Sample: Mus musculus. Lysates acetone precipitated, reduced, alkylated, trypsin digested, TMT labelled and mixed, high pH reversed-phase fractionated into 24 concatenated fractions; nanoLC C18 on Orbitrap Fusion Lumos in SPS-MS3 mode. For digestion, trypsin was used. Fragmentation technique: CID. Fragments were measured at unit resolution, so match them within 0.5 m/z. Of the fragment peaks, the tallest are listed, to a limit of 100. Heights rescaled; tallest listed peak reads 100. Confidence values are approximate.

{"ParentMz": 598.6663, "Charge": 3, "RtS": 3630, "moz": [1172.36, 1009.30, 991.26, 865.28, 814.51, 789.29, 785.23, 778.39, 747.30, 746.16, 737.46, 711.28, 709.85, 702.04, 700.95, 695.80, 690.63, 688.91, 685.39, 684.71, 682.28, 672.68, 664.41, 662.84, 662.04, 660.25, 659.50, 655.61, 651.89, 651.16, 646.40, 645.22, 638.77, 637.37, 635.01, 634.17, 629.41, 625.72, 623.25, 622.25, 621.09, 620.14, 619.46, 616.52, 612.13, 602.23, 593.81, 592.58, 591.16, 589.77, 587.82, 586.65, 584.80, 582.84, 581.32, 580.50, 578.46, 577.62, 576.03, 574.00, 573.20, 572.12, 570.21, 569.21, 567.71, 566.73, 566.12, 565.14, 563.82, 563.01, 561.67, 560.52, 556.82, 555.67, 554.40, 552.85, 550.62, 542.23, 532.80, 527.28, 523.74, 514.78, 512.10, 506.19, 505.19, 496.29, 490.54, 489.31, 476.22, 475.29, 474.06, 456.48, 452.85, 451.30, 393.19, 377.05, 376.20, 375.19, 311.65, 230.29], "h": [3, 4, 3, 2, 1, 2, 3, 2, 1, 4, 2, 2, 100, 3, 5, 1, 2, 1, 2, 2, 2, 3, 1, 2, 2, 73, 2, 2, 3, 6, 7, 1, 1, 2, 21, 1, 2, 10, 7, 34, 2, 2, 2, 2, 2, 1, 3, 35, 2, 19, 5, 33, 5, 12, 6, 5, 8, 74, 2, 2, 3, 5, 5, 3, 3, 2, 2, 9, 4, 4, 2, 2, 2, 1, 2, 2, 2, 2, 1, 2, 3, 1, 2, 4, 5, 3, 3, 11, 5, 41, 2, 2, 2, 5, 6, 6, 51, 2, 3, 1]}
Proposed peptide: (tmt)-IYQGSSGSYFVK(tmt) 0.99
PTMs: a TMT 6/10/11-plex tag on the N-terminus and a TMT 6/10/11-plex tag on K12
Elemental formula: C78[13C]8H130N16[15N]2O23
Calculated mass: 1792.9765 Da
Intensity explained: 62%
Cleavages seen: 4 of 11
Source protein: Phosphatidylinositol 4-kinase type 2-alpha (Pi4k2a, Q2TBE6)
Protein positions: 130-141
Organism: Mus musculus
Observed mass: 1792.977 Da
Residues whose order the peaks leave open: I1-S8
Identified fragments:
b11 2+: 709.85
b9-H2O 2+: 577.62
b10 2+: 660.25
y1: 376.20
y2: 475.29
precursor-H2O 3+: 592.58
y3: 622.25
b9 2+: 586.65
b2-NH3: 489.31
y3 M+1: 623.25
y1 M+1: 377.05
y2 M+1: 476.22
b8 2+: 505.19